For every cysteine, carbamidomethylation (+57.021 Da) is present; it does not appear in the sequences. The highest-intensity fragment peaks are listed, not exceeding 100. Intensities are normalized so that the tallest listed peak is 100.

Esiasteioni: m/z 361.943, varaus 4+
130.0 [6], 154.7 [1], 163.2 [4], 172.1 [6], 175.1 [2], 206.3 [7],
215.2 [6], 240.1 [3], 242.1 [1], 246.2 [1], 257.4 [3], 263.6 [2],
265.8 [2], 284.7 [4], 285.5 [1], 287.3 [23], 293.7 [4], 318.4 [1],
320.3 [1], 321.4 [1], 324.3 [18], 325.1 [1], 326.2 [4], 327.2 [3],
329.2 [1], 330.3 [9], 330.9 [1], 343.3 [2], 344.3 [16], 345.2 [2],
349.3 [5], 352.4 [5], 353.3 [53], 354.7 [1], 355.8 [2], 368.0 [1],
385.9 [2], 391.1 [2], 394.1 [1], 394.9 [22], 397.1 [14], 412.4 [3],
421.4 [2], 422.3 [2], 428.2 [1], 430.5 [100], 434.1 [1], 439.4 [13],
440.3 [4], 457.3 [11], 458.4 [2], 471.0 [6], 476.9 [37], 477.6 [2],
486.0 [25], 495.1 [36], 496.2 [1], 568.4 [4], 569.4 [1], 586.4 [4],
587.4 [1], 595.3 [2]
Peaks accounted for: y1 = 175.1, y6++ = 394.9, y7++ = 430.5, y7+++ = 287.3, y8++ = 495.1, y10+++ = 397.1, b3 = 344.3, b4 = 457.3, b5 = 586.4, y8-H2O++ = 486.0, b2-NH3 = 240.1, b3-H2O = 326.2, b4-H2O = 439.4, b5-H2O = 568.4, y5++ or y8+++ = 330.3, b5-H2O isotope = 569.4, b5 isotope = 587.4
Candidates, best first: {"QQSLEAEEAKRR": "firm"}
Matched intensity: 57%
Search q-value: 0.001
Protein match: Drebrin (Dbn1, Q9QXS6)
Protein positions: 239-250

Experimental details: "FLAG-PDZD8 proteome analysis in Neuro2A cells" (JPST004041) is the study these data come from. Organism(s): Mus musculus. Conditions of this sample: strain: Neuro2A; material: cells; extract: anti-FLAG immunoprecipitate, SDS-PAGE. The proteins were cleaved with trypsin. MS/MS acquired on LTQ Orbitrap. Fragment m/z values are accurate only to about 0.5.